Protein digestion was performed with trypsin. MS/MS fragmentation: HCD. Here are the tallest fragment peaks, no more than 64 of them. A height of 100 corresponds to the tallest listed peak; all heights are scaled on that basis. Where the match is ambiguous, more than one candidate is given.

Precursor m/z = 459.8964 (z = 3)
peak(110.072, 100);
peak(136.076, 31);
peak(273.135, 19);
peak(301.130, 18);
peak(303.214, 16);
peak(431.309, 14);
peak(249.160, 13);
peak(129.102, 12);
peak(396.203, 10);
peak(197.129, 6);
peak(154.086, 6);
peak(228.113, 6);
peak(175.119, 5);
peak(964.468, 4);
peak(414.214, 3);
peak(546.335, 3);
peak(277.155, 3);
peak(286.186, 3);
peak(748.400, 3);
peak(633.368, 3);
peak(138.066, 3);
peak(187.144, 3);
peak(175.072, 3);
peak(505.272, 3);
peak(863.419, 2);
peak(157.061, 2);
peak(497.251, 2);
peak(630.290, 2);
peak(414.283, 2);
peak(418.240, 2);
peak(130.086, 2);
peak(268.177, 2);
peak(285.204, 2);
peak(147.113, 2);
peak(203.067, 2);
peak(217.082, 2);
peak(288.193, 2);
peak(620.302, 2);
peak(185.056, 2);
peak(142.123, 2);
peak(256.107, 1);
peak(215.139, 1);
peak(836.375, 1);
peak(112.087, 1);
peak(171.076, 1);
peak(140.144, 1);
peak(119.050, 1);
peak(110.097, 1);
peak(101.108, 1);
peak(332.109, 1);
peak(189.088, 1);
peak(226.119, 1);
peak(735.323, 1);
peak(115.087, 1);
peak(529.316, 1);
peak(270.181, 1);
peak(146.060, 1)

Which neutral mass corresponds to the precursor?
Subtract 1.00728 from the m/z and multiply the result by 3: 1376.667 Da.

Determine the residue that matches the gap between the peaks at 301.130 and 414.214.
The distance between the peaks is 113.084, which fits the residue mass of leucine or isoleucine (L/I), 113.084.

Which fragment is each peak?
* 147.113 = y_1 +K
* 303.214 = y_2 +R
* 431.309 = y_3 +K
* 546.335 = y_4 +D
* 633.368 = y_5 +S
* 748.400 = y_6 +D
* 863.419 = y_7 +D
* 964.468 = y_8 +T
* 301.130 = b_2 +HY
* 414.214 = b_3 +L
* 630.290 = b_5 +TD
* 129.102 = y_1-H2O
* 130.086 = y_1-NH3
* 285.204 = y_2-H2O
* 286.186 = y_2-NH3
* 414.283 = y_3-NH3
* 396.203 = b_3-H2O
* 497.251 = b_4-H2O
* 273.135 = a_2
* 175.072 = internal DS-CO
* 185.056 = internal DS-H2O
* 187.144 = internal LT-CO
* 189.088 = internal TD-CO
* 197.129 = internal LT-H2O
* 203.067 = internal DS
* 215.139 = internal LT
* 217.082 = internal TD
* 249.160 = internal YL-CO
* 277.155 = internal YL
* 332.109 = internal TDD
* 101.108 = K immonium
* 110.072 = H immonium
* 112.087 = R-NH3 immonium
* 136.076 = Y immonium

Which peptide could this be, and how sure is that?
HYLTDDSDKRK
Match probability: 99%